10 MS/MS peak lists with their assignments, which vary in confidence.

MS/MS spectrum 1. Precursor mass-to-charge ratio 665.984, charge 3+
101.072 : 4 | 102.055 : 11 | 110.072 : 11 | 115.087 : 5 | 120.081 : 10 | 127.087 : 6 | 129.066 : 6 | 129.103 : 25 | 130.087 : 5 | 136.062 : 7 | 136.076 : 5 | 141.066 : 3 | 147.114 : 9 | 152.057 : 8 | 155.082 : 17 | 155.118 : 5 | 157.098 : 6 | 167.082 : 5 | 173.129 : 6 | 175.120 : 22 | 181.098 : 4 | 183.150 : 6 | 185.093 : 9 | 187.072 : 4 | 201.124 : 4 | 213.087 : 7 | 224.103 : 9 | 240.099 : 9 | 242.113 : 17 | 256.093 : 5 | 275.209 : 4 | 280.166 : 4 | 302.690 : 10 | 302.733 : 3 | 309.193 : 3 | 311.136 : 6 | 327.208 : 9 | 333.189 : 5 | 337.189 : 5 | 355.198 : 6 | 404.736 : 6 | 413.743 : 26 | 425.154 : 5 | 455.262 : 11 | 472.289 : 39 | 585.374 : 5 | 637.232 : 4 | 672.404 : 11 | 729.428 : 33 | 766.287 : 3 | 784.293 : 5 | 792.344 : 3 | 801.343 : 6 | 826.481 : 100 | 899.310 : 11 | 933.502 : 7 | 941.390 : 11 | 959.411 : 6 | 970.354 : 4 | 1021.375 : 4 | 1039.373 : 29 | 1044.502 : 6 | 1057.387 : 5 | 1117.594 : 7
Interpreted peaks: 175.120 = y1 +R; 472.289 = y4 +PSL; 585.374 = y5 +L; 672.404 = y6 +S; 729.428 = y7 +G; 826.481 = y8 +P; 413.743 = y8^2; 425.154 = b3 +S(ph)RT; 784.293 = b6 +ETE; 899.310 = b7 +D; 970.354 = b8 +A; 1057.387 = b9 +S; 455.262 = y4-NH3; 404.736 = y8-H2O^2; 637.232 = b5-H2O; 766.287 = b6-H2O; 801.343 = b7-H3PO4; 959.411 = b9-H3PO4; 1039.373 = b9-H2O; 127.087 = internal PG-CO; 155.082 = internal PG; 157.098 = internal PS-CO; 167.082 = internal PS-H2O; 173.129 = internal SL-CO; 185.093 = internal PS; 187.072 = internal DA; 201.124 = internal SL; 224.103 = internal PGS-H2O; 242.113 = internal PGS; 355.198 = internal SLPG; 102.055 = immonium E
Suggested sequence: S(ph)RTETEDASLPGSLPSLR
Conf.: low, 45%
Lower-ranked matches: SRT(ph)ETEDASLPGSLPSLR (low, 45%); SRTET(ph)EDASLPGSLPSLR (very low, 10%)
The peaks do not settle the modification site.
Species: Neurospora crassa

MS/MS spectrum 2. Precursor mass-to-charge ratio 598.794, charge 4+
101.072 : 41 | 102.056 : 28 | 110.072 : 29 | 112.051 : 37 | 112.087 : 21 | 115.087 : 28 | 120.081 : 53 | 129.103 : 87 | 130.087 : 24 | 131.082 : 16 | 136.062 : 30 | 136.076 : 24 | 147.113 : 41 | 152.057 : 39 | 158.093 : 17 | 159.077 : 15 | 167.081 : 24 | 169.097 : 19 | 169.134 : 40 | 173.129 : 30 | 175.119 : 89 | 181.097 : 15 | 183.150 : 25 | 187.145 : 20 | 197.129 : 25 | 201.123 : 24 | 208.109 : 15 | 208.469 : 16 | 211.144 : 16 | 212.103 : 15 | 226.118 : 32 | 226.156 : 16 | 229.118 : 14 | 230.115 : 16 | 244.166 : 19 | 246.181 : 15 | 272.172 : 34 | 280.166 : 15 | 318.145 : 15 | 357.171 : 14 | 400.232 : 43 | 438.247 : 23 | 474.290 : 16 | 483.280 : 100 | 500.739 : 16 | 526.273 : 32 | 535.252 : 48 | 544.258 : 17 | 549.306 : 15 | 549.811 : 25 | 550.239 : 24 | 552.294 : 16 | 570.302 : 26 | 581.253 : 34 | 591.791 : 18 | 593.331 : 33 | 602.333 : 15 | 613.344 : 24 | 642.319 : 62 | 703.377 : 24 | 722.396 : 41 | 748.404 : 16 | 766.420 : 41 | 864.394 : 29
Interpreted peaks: 175.119 = y1 +R; 400.232 = y3 +PQ; 864.394 = y7; 581.253 = b4; 500.739 = b8^2; 544.258 = b9^2 +S; 158.093 = y1-NH3; 570.302 = y5-H3PO4; 766.420 = y7-H3PO4; 483.280 = b4-H3PO4; 535.252 = b9-H2O^2; 591.791 = b10-H2O^2; 602.333 = b11-H3PO4^2; 642.319 = b11-H2O^2; 101.072 = immonium Q; 112.087 = immonium R-NH3
Suggested sequence: SRRT(ph)PPPQSLTVQPVTS(ph)PQR
Conf.: low, 40%
Lower-ranked matches: S(ph)RRTPPPQSLTVQPVTS(ph)PQR (very low, 35%); SRRT(ph)PPPQSLTVQPVT(ph)SPQR (very low, 5%); S(ph)RRTPPPQSLTVQPVT(ph)SPQR (very low, 5%)
The peaks do not settle the modification site.
Species: Neurospora crassa

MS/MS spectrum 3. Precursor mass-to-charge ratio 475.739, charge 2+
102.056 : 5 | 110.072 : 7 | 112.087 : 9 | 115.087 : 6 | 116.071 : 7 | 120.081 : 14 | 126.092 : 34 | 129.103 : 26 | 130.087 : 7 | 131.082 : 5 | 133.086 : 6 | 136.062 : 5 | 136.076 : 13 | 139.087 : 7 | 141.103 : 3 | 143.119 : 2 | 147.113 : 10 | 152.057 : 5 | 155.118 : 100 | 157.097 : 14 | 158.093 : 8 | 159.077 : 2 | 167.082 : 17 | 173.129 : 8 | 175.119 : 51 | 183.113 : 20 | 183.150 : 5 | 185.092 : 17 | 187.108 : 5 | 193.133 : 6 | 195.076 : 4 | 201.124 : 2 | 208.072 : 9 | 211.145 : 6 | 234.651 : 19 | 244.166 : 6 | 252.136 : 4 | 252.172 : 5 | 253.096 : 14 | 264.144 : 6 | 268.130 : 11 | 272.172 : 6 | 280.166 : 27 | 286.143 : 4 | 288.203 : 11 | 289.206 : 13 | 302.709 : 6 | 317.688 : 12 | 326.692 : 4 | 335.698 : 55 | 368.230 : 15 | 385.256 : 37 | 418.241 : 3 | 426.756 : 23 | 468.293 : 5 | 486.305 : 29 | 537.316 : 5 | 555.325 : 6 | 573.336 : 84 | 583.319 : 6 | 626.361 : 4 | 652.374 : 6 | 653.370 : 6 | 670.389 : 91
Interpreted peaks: 175.119 = y1 +R; 288.203 = y2 +L; 385.256 = y3 +P; 486.305 = y4 +T; 573.336 = y5 +S; 670.389 = y6 +P; 335.698 = y6^2; 158.093 = y1-NH3; 368.230 = y3-NH3; 468.293 = y4-H2O; 234.651 = y4-H2O^2; 555.325 = y5-H2O; 652.374 = y6-H2O; 326.692 = y6-H2O^2; 183.113 = b2-H3PO4; 280.166 = b3-H3PO4; 253.096 = a2; 157.097 = internal PS-CO; 167.082 = internal PS-H2O; 183.150 = internal LP-CO; 185.092 = internal PS; 211.145 = internal LP; 112.087 = immonium R-NH3
Suggested sequence: S(ph)LPSTPLR
Conf.: fairly high, 85%
Lower-ranked matches: S(ph)LPSTPIR (very low, 15%)
I/L variants: identical fragment masses.
Calculated monoisotopic mass: 949.4634 Da; Explained intensity: 57%; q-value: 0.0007; Order not fixed by the main ion series: S1-L2

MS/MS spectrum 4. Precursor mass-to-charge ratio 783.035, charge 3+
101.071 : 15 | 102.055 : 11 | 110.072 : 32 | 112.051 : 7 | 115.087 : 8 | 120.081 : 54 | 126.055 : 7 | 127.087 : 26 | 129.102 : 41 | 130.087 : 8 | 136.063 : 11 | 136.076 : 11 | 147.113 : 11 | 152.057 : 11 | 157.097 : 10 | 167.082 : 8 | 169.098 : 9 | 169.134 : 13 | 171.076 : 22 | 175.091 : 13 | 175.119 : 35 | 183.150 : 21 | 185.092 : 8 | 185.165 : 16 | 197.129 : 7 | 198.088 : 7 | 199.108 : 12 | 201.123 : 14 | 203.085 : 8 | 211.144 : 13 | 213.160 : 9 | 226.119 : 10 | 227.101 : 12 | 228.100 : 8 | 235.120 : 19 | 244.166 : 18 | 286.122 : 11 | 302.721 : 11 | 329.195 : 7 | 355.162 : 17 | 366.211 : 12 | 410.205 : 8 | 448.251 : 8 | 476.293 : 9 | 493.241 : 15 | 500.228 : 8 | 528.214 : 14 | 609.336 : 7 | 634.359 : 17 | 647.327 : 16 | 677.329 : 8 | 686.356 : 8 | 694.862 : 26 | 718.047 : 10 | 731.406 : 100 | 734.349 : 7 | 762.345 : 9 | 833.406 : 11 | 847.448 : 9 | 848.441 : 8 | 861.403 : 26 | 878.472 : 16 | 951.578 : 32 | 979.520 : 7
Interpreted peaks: 175.119 = y1 +R; 448.251 = y4 +SVS; 731.406 = y7 +PSV; 878.472 = y8 +F; 979.520 = y9 +T; 694.862 = y13^2; 228.100 = b3-H3PO4; 861.403 = b8-H3PO4; 410.205 = internal PPTN; 110.072 = immonium H; 120.081 = immonium F; 136.076 = immonium Y
Suggested sequence: S(ph)ASYHPHVPPTNTFPSVSVSR
Conf.: medium, 75%
Lower-ranked matches: SAS(ph)YHPHVPPTNTFPSVSVSR (very low, 20%)
The peaks do not settle the modification site.
Species: Neurospora crassa

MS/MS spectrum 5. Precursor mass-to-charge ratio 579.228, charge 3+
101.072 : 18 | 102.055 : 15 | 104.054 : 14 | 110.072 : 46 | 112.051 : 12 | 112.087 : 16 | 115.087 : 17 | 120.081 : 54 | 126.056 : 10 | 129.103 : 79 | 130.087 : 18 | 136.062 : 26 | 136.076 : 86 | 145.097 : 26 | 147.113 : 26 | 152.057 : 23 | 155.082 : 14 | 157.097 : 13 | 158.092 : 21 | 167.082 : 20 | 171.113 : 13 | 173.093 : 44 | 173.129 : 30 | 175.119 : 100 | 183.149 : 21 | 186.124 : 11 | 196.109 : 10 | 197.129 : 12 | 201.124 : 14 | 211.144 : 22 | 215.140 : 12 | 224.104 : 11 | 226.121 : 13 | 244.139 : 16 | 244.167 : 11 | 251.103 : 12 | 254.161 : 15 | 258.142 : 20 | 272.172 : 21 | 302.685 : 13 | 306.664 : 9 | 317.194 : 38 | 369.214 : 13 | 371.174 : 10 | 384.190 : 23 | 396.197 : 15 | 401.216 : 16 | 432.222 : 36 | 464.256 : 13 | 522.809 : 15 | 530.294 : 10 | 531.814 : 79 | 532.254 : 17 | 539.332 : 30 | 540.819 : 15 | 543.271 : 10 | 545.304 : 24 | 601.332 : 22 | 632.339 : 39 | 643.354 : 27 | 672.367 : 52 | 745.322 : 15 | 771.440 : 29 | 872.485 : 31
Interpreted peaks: 175.119 = y1 +R; 317.194 = y3 +AA; 432.222 = y4 +D; 545.304 = y5 +L; 632.339 = y6 +S; 244.139 = b2 +RS; 158.092 = y1-NH3; 112.087 = immonium R-NH3; 120.081 = immonium F; 136.076 = immonium Y
Suggested sequence: RSS(ph)TFS(ph)DYSLDAAR
Conf.: very low, 30%
Lower-ranked matches: RSST(ph)FS(ph)DYSLDAAR (very low, 20%); RSSTFS(ph)DY(ph)SLDAAR (very low, 15%); RSS(ph)TFSDY(ph)SLDAAR (very low, 5%)
The peaks do not settle the modification site.

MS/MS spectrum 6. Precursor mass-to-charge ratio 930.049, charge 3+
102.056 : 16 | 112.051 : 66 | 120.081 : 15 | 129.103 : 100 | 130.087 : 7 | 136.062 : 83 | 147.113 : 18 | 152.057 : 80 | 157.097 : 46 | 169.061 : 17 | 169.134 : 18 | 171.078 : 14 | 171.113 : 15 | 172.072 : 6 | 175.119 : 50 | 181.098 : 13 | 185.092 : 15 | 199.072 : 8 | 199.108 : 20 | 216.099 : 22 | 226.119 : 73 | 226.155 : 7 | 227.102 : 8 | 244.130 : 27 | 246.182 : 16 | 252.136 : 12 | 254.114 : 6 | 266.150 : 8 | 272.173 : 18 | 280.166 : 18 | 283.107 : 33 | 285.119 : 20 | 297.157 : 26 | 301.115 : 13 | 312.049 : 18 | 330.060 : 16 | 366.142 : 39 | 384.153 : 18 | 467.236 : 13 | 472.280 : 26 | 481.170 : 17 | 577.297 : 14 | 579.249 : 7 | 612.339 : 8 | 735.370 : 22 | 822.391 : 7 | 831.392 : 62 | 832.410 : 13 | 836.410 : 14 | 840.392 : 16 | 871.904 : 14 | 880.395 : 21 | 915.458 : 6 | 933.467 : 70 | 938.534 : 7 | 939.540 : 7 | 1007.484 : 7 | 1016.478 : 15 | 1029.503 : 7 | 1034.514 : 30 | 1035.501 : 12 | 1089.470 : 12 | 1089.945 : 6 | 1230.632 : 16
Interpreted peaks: 175.119 = y1 +R; 577.297 = y5; 735.370 = y7 +SA; 836.410 = y8 +T; 933.467 = y9 +P; 467.236 = y9^2; 1034.514 = y10 +T; 1230.632 = y12 +PV; 301.115 = b3 +EGN; 915.458 = y9-H2O; 169.061 = b2-H2O; 283.107 = b3-H2O; 384.153 = b4-H2O; 102.056 = a1
Suggested sequence: EGNTDPS(ph)STSHPTS(ph)PVTPTSASSLDR
Conf.: very low, 15%
Lower-ranked matches: EGNTDPSSTS(ph)HPTS(ph)PVTPTSASSLDR (very low, 15%); EGNTDPSS(ph)TSHPTS(ph)PVTPTSASSLDR (very low, 15%); EGNTDPSSTSHPT(ph)S(ph)PVTPTSASSLDR (very low, 10%)
The peaks do not settle the modification site.

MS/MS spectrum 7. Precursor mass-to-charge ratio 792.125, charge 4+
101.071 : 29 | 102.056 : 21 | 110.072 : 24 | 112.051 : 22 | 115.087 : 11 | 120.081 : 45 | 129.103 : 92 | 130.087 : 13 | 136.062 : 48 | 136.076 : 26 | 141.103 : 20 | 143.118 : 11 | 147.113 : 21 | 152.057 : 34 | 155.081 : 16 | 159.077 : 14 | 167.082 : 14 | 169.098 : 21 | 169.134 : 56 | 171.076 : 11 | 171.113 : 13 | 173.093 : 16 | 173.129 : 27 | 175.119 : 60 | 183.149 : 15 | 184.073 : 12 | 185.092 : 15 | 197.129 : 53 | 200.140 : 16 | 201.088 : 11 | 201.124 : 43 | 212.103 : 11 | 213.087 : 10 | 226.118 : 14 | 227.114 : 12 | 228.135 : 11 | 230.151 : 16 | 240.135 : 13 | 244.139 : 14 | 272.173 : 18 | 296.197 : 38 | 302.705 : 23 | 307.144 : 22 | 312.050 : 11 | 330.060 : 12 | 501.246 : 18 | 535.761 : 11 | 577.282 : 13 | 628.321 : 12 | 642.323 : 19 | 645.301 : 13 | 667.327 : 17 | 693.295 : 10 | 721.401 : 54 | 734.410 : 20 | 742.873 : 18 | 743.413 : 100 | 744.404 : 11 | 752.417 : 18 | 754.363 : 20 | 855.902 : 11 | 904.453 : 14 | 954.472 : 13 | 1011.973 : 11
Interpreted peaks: 147.113 = y1 +K; 307.144 = y2 +C(cam); 693.295 = y5 +EEQ; 645.301 = y11^2; 1011.973 = y18^2; 200.140 = b2 +AK; 628.321 = b6; 129.103 = y1-H2O; 130.087 = y1-NH3; 101.071 = immonium Q; 102.056 = immonium E
Suggested sequence: AKAEEVQGSATAPVVLASS(ph)PAKNADEEQC(cam)K
Conf.: very low, 20%
Lower-ranked matches: AKAEEVQGS(ph)ATAPVVLASSPAKNADEEQC(cam)K (very low, 15%); AKAEEVQGSATAPVVLAS(ph)SPAKNADEEQC(cam)K (very low, 10%); AKAEEVQGSAT(ph)APVVLASSPAKNADEEQC(cam)K (very low, 10%)
The peaks do not settle the modification site.

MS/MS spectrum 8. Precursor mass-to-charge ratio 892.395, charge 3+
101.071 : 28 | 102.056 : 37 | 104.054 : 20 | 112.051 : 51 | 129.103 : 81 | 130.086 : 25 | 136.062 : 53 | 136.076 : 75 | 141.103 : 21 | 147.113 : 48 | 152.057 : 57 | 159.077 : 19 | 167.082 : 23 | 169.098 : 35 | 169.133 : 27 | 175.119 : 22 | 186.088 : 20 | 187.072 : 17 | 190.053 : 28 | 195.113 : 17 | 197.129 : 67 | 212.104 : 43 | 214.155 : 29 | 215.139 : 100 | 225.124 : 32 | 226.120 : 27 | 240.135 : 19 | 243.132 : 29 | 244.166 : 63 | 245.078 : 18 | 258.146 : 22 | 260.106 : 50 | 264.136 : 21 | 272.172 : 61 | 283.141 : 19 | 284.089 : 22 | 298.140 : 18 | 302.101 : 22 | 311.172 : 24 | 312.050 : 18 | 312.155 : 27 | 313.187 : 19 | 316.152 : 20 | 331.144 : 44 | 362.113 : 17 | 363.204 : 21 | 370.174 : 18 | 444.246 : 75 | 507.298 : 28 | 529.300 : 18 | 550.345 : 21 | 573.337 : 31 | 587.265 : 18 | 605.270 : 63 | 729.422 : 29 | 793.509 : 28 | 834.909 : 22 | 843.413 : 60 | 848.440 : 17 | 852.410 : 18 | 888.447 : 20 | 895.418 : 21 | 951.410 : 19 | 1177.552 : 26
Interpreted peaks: 147.113 = y1 +K; 444.246 = y4 +PAE; 895.418 = y8; 1177.552 = y11 +PNA; 260.106 = b2 +MQ; 331.144 = b3 +A; 129.103 = y1-H2O; 130.086 = y1-NH3; 258.146 = y2-H2O; 101.071 = immonium Q; 102.056 = immonium E; 104.054 = immonium M; 136.076 = immonium Y
Suggested sequence: MQASTPPPAYSSVT(ph)PNASSNYPAEK
Conf.: very low, 35%
Lower-ranked matches: MQAST(ph)PPPAYSSVTPNASSNYPAEK (very low, 20%); MQASTPPPAY(ph)SSVTPNASSNYPAEK (very low, 15%); MQASTPPPAYSS(ph)VTPNASSNYPAEK (very low, 10%)
The peaks do not settle the modification site.

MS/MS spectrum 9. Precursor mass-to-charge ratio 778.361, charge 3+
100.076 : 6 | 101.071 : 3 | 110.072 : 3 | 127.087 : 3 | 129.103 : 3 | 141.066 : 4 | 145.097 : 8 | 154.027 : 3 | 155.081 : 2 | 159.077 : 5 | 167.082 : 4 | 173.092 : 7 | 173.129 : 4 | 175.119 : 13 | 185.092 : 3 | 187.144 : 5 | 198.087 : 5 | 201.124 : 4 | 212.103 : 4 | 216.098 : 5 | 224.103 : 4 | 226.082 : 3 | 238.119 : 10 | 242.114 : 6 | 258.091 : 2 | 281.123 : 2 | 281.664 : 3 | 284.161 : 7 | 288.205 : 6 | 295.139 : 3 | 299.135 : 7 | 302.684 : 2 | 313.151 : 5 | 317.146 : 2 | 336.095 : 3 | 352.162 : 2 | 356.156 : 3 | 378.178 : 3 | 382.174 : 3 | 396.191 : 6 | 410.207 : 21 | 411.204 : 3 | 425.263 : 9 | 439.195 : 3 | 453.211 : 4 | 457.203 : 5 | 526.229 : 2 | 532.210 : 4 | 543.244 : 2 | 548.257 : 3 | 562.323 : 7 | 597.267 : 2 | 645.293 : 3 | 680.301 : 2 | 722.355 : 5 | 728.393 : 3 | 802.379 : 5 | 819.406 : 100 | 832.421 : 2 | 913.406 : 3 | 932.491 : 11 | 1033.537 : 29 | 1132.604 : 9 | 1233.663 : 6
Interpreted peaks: 175.119 = y1 +R; 288.205 = y2 +I; 425.263 = y3 +H; 562.323 = y4 +H; 281.664 = y4^2; 722.355 = y5 +C(cam); 819.406 = y6 +P; 410.207 = y6^2; 932.491 = y7 +I; 1033.537 = y8 +T; 1132.604 = y9 +V; 1233.663 = y10 +T; 832.421 = y15^2; 173.092 = b2 +AT; 802.379 = y6-NH3; 155.081 = b2-H2O; 336.095 = b3-H2O; 313.151 = b4-H3PO4; 145.097 = a2; 141.066 = internal GT-H2O; 159.077 = internal GT; 173.129 = internal TV-CO; 198.087 = internal SQ-H2O; 201.124 = internal TV; 216.098 = internal SQ; 258.091 = internal PC(cam); 299.135 = internal SQT-H2O; 317.146 = internal SQT; 532.210 = internal PC(cam)HH; 645.293 = internal PC(cam)HHI; 101.071 = immonium Q; 110.072 = immonium H
Suggested sequence: ATT(ph)GTGTGSASQTVTIPC(cam)HHIR
Conf.: medium, 75%
Lower-ranked matches: AT(ph)TGTGTGSASQTVTIPC(cam)HHIR (very low, 10%); ATTGT(ph)GTGSASQTVTIPC(cam)HHIR (very low, 10%); ATTGTGT(ph)GSASQTVTIPC(cam)HHIR (very low, 5%)
The peaks do not settle the modification site.
Species: Neurospora crassa

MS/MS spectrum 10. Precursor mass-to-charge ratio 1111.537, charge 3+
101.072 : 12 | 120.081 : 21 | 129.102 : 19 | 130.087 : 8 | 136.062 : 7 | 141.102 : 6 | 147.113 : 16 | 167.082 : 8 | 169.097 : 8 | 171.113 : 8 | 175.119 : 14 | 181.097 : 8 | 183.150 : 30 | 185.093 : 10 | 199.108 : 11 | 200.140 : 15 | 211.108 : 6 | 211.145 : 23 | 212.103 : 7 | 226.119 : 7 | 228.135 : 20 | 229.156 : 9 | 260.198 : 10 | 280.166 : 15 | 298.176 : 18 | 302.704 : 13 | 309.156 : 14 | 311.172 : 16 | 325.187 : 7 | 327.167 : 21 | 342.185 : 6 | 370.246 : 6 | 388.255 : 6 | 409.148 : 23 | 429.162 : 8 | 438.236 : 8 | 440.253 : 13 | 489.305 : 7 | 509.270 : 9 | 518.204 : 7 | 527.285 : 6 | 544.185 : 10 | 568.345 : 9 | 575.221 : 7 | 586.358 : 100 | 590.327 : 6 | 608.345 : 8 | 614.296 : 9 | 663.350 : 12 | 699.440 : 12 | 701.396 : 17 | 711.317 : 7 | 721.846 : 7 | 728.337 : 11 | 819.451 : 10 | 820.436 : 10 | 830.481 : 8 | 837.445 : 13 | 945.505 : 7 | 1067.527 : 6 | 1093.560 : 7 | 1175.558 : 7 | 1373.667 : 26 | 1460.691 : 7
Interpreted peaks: 147.113 = y1 +K; 260.198 = y2 +L; 388.255 = y3 +Q; 489.305 = y4 +T; 586.358 = y5 +P; 699.440 = y6 +L; 830.481 = y7 +M; 945.505 = y8 +D; 1175.558 = y10 +DD; 1373.667 = y12 +PT; 1460.691 = y13 +S; 228.135 = b2 +NI; 409.148 = b3 +T(ph); 129.102 = y1-H2O; 130.087 = y1-NH3; 370.246 = y3-H2O; 568.345 = y5-H2O; 721.846 = y13-H2O^2; 211.108 = b2-NH3; 311.172 = b3-H3PO4; 575.221 = b5-H2O; 608.345 = b6-H3PO4; 837.445 = b9-H3PO4; 200.140 = a2; 141.102 = internal AP-CO; 167.082 = internal PS-H2O; 169.097 = internal AP; 171.113 = internal LG; 181.097 = internal PT-H2O; 183.150 = internal PI-CO; 185.093 = internal PS; 199.108 = internal PT; 211.145 = internal PI; 212.103 = internal NP; 280.166 = internal PSL-H2O; 298.176 = internal PSL; 309.156 = internal PTQ-H2O; 325.187 = internal NPL; 327.167 = internal PTQ; 342.185 = internal PIM; 429.162 = internal PTDD; 440.253 = internal LPTQ; 527.285 = internal PSLGTA; 544.185 = internal PTDDD; 614.296 = internal PIMSGQ; 101.072 = immonium Q
Suggested sequence: NIT(ph)PSLGTAPIMSGQNPLSPTDDDMLPTQLK
Conf.: fairly high, 90%
Calculated monoisotopic mass: 3331.5717 Da; Explained intensity: 78%; Species: Neurospora crassa; Order not fixed by the main ion series: N1-I2, P4-L18, P20-T21

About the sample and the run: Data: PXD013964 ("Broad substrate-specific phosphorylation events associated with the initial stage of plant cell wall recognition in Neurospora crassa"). Sample source (organism): Neurospora crassa. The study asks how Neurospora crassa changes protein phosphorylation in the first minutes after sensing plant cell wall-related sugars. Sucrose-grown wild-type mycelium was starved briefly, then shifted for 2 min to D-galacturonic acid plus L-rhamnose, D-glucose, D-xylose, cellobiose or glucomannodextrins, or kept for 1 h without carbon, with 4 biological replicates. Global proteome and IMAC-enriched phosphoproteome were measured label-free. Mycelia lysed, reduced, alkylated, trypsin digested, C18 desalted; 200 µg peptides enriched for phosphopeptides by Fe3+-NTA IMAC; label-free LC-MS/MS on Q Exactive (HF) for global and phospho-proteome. The protease used was trypsin.